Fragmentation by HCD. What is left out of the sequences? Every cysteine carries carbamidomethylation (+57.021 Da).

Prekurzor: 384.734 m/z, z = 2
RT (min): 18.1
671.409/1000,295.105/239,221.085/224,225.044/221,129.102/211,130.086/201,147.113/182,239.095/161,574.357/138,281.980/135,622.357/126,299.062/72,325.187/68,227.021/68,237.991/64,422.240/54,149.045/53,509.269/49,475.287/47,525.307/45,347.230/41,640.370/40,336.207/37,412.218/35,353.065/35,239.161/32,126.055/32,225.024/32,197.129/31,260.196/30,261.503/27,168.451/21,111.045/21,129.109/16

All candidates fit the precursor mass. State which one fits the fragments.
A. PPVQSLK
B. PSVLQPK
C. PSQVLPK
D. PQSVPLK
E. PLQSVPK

A. Matches (b and y ions) = 10 for A, 5 for B, 6 for C, 7 for D and 5 for E.

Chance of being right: 0.99
Annotation:
ion	m/z
y1	147.113
y2	260.196
y3	347.230
y4	475.287
y5	574.357
y6	671.409
y6^2+	336.207
b4	422.240
b5	509.269
b6	622.357
y1-H2O	129.102
y1-NH3	130.086
internal-PV	197.129
internal-PVQ	325.187
internal-PVQS	412.218
internal-PVQSL	525.307